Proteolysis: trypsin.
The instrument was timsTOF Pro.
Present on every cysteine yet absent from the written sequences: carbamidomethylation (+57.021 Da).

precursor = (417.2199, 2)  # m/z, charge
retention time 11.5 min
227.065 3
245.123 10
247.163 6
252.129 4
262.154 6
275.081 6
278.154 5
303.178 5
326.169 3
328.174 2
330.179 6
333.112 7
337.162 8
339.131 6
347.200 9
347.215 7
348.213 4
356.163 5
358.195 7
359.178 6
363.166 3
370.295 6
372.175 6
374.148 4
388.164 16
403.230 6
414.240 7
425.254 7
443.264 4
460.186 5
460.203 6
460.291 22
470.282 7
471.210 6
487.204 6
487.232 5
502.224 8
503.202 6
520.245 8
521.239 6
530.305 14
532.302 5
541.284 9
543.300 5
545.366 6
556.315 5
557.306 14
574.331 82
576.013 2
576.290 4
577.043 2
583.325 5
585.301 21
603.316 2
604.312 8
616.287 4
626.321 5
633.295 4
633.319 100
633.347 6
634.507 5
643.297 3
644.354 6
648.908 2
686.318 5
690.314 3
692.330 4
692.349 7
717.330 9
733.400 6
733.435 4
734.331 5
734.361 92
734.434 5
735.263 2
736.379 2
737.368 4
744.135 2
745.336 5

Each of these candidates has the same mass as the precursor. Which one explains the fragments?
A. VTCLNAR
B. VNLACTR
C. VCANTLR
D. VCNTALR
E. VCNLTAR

Pick E, VCNLTAR. Tally of matched b and y ions: 2 for A, 1 for B, 2 for C, 4 for D and 6 for E.

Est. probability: 98%
Marked peaks: 330.179 y(3)-NH3, 347.200 y(3), 374.148 b(3), 388.164 internal CNL, 443.264 y(4)-NH3, 460.291 y(4), 487.232 b(4), 556.315 y(5)-H2O, 557.306 y(5)-NH3, 574.331 y(5), 717.330 y(6)-NH3, 734.361 y(6)